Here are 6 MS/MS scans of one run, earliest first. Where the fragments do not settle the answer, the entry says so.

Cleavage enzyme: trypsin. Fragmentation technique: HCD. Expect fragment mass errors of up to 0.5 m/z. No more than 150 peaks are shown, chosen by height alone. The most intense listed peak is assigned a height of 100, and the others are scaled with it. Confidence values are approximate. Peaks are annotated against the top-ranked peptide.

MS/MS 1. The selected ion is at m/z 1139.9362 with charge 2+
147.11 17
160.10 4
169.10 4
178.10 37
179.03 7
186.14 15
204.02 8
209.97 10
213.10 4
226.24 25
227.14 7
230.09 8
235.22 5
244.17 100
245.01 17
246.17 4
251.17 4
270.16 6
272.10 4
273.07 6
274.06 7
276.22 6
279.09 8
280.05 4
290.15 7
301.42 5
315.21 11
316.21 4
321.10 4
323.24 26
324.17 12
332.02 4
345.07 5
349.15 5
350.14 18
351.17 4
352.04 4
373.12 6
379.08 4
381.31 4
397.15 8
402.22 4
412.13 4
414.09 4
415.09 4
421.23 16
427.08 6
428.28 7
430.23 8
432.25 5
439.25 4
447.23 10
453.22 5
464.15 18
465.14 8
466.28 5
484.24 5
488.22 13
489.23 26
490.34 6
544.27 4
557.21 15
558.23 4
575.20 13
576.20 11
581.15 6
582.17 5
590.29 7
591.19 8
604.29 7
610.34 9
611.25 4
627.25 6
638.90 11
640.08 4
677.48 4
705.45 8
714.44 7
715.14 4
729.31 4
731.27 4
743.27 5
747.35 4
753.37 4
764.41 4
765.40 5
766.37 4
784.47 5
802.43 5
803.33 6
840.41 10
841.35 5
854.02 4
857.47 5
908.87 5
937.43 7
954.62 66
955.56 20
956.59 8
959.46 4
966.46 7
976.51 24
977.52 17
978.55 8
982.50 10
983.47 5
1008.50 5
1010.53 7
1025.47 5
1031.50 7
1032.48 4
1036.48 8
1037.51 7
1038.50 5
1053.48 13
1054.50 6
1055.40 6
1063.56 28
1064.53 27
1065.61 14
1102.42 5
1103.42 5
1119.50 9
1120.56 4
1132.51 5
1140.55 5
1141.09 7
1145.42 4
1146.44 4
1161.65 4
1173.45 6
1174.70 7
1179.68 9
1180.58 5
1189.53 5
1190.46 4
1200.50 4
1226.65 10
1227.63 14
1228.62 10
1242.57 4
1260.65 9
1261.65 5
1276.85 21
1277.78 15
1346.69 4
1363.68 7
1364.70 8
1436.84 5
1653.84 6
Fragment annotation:
147.11 → y1
244.17 → y2
315.21 → y3
402.22 → y4
489.23 → y5
604.29 → y6
764.41 → y7
976.51 → y9
1063.56 → y10
1226.65 → y11
1363.68 → y12
186.14 → b2
349.15 → b3
464.15 → b4
627.25 → b5
1053.48 → b8
226.24 → y2-H2O
959.46 → y9-NH3
321.10 → a3
1025.47 → a8
465.14 → b4 M+1
490.34 → y5 M+1
977.52 → y9 M+1
1054.50 → b8 M+1
Ranked matches:
1. [Carbamyl]-AAYDYC[Carbamidomethyl]EHYSPDC[Carbamidomethyl]DSSAPK, 90%
Theoretical neutral mass: 2277.8579 Da | Precursor error: -0.0 ppm | Observed mass: 2277.858 Da

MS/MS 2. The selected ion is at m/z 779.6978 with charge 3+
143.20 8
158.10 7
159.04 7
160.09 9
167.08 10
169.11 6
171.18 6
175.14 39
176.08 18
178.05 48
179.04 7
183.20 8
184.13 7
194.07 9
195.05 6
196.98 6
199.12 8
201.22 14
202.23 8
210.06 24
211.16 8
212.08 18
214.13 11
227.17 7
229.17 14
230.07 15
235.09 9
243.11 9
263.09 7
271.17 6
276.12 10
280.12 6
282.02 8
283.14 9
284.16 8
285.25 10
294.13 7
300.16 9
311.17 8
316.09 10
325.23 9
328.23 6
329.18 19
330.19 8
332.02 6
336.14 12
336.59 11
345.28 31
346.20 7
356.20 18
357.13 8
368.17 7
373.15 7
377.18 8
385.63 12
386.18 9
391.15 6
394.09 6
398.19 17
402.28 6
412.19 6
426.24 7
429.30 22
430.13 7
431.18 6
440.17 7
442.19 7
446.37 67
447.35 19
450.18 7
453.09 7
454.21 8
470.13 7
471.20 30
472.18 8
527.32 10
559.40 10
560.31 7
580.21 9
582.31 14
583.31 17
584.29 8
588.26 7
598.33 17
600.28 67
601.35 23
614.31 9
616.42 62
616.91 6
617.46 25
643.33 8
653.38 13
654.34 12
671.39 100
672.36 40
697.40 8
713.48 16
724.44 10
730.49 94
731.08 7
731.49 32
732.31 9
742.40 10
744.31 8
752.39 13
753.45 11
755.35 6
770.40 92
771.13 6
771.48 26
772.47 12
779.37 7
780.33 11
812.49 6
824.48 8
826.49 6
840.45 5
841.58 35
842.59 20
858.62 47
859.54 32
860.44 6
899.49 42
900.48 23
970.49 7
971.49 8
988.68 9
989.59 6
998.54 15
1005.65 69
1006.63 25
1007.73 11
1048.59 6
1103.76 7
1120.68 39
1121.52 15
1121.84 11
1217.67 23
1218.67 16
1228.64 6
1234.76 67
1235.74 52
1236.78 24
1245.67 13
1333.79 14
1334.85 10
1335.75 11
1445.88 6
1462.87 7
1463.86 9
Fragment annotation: -
Ranked matches: no confident match
Observed mass: 2336.072 Da

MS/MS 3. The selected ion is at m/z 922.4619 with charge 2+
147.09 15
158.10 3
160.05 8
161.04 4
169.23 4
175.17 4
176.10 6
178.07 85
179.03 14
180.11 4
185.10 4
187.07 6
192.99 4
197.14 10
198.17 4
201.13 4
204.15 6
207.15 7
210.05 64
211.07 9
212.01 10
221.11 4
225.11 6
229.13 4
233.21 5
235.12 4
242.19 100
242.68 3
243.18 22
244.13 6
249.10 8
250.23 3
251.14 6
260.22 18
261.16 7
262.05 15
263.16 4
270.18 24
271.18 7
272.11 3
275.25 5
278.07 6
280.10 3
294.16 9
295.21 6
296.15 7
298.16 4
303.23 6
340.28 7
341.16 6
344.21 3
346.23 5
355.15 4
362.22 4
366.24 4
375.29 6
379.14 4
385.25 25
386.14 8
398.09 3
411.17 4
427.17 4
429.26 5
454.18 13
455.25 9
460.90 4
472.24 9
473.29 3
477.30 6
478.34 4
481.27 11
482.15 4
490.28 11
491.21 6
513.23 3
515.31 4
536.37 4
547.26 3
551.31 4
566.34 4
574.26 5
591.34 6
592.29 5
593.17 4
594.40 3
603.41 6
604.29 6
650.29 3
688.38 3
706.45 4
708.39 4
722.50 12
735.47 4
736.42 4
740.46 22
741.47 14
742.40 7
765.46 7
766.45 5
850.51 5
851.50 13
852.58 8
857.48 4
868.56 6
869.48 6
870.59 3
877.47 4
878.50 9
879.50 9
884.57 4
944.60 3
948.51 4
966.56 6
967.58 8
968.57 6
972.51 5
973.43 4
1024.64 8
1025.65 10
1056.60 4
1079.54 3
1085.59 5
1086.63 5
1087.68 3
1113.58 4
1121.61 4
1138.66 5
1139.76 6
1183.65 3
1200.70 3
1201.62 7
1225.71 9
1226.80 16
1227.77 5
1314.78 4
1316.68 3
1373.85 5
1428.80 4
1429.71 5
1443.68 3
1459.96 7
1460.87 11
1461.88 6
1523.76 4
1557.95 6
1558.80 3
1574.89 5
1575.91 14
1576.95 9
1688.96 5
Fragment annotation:
147.09 → y1
260.22 → y2
375.29 → y3
490.28 → y4
603.41 → y5
740.46 → y6
868.56 → y7
967.58 → y8
1024.64 → y9
1138.66 → y10
1225.71 → y11
270.18 → b2
385.25 → b3
472.24 → b4
706.45 → b6
877.47 → b8
722.50 → y6-H2O
850.51 → y7-H2O
851.50 → y7-NH3
1121.61 → y10-NH3
454.18 → b4-H2O
688.38 → b6-H2O
242.19 → a2
591.34 → a5
948.51 → a9
386.14 → b3 M+1
852.58 → y7-NH3 M+1
968.57 → y8 M+1
Ranked matches:
1. [Carbamidomethyl]-VLDSFSNGVQHLDDLK, 75%
Observed mass: 1842.909 Da

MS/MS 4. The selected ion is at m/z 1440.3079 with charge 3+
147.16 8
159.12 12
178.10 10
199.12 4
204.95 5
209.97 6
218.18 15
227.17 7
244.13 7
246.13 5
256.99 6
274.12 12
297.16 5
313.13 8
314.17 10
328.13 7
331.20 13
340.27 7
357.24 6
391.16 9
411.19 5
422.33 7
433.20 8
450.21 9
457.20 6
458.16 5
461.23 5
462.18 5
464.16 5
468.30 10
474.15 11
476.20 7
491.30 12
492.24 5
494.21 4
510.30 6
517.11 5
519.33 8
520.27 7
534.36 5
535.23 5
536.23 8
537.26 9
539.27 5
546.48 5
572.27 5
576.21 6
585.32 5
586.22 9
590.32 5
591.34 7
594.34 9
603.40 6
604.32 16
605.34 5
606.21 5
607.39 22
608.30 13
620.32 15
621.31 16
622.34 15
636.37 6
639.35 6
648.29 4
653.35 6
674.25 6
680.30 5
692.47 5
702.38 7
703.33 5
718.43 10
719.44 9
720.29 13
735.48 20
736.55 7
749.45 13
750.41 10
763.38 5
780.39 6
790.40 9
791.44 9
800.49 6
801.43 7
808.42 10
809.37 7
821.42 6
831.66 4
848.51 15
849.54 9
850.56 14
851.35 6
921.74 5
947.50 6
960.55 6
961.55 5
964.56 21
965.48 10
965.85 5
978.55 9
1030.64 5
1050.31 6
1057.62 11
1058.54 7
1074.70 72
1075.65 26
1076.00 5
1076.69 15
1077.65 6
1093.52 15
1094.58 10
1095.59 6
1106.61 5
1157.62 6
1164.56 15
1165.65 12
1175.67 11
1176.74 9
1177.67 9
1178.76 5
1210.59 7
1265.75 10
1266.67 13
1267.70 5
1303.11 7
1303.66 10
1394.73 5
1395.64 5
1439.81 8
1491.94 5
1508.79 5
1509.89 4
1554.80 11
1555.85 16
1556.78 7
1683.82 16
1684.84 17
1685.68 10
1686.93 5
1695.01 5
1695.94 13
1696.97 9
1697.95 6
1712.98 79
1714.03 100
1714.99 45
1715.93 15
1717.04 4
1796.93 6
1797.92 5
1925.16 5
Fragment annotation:
147.16 → y1
218.18 → y2
331.20 → y3
491.30 → y4
246.13 → y4++
620.32 → y5
749.45 → y6
850.56 → y7
964.56 → y8
1093.52 → y9
1164.56 → y10
1265.75 → y11
1394.73 → y12
1554.80 → y13
1683.82 → y14
314.17 → y3-NH3
947.50 → y8-NH3
159.12 → imm(W)
492.24 → y4 M+1
965.48 → y8 M+1
1094.58 → y9 M+1
1165.65 → y10 M+1
1684.84 → y14 M+1
Ranked matches:
1. WC[Carbamidomethyl]AIGHQERTKC[Carbamidomethyl]DQWSGFSGGAIEC[Carbamidomethyl]ETAENTEEC[Carbamidomethyl]IAK picked at isotope +3, 85%
Theoretical neutral mass: 4314.8463 Da | Observed mass: 4317.902 Da (M+3 peak)

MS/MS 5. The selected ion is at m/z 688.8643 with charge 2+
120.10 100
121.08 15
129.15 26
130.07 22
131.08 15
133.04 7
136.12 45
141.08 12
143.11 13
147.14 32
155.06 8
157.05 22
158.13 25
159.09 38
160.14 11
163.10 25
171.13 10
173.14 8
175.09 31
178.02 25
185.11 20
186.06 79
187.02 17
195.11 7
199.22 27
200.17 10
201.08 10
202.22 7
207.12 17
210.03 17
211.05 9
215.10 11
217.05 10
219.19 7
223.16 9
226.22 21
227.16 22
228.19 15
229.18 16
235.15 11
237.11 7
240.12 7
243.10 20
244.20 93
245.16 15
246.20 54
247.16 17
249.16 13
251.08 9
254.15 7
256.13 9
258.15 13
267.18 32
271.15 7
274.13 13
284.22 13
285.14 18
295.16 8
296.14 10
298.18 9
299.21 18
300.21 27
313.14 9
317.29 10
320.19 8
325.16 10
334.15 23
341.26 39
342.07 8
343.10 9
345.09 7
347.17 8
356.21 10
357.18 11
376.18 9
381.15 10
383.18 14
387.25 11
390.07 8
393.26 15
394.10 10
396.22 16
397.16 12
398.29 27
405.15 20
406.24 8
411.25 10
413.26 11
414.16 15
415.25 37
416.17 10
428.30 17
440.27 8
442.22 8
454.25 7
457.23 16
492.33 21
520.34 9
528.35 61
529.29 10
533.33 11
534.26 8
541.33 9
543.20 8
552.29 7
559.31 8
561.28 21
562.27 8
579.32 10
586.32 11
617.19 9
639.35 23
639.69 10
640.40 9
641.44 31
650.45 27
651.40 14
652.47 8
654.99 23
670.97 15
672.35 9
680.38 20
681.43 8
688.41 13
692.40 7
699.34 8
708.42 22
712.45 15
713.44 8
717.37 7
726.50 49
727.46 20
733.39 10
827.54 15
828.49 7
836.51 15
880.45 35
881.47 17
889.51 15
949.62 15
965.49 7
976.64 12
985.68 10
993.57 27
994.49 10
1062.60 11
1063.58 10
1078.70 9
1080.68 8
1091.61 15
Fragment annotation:
147.14 → y1
246.20 → y2
317.29 → y3
579.32 → y5
650.45 → y6
836.51 → y7
949.62 → y8
186.06 → b2
299.21 → b3
428.30 → b4
541.33 → b5
229.18 → y2-NH3
300.21 → y3-NH3
415.25 → y4-NH3
561.28 → y5-H2O
158.13 → a2
271.15 → a3
129.15 → b1 or y1-H2O
120.10 → imm(F)
159.09 → imm(W)
416.17 → y4-NH3 M+1
651.40 → y6 M+1
Ranked matches:
1. [Carbamidomethyl]-AGIELWAFDAVK, 80%
Observed mass: 1375.714 Da

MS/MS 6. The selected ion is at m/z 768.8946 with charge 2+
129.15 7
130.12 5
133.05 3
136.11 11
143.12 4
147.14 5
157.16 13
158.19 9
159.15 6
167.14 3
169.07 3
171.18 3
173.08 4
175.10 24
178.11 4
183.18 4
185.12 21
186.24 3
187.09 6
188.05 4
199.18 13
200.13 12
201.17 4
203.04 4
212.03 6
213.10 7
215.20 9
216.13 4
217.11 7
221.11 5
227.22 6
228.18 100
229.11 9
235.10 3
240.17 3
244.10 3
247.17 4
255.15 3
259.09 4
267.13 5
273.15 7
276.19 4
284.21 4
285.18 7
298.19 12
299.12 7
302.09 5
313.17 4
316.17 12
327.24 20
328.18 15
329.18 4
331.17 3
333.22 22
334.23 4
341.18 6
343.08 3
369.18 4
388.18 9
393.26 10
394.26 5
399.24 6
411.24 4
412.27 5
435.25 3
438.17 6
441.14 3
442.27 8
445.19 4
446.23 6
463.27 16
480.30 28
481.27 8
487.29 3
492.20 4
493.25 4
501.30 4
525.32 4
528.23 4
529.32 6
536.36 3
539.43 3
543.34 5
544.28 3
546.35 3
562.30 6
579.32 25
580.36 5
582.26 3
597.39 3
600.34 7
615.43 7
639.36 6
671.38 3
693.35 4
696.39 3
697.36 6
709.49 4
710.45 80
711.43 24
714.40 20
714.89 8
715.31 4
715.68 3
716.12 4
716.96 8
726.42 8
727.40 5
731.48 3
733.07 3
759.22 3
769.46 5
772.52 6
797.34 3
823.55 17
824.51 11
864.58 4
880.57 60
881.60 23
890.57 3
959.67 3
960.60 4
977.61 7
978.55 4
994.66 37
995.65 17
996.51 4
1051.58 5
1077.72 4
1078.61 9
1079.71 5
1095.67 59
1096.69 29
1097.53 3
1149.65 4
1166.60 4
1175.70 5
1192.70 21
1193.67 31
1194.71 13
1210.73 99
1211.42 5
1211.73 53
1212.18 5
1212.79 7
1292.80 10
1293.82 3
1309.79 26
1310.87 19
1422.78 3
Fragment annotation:
175.10 → y1
276.19 → y2
333.22 → y3
480.30 → y4
579.32 → y5
710.45 → y6
823.55 → y7
880.57 → y8
994.66 → y9
1095.67 → y10
1210.73 → y11
1309.79 → y12
1422.78 → y13
228.18 → b2
327.24 → b3
442.27 → b4
543.34 → b5
714.40 → b7
157.16 → y1-H2O
316.17 → y3-NH3
463.27 → y4-NH3
1078.61 → y10-NH3
1192.70 → y11-H2O
1193.67 → y11-NH3
525.32 → b5-H2O
639.36 → b6-H2O
696.39 → b7-H2O
697.36 → b7-NH3
481.27 → y4 M+1
580.36 → y5 M+1
711.43 → y6 M+1
824.51 → y7 M+1
881.60 → y8 M+1
995.65 → y9 M+1
1079.71 → y10-NH3 M+1
1096.69 → y10 M+1
1194.71 → y11-NH3 M+1
1310.87 → y12 M+1
Ranked matches:
1. [Carbamyl]-AIVDTNGIMVFGTR, 85%
Theoretical neutral mass: 1535.7766 Da | Precursor error: -1.3 ppm | Observed mass: 1535.775 Da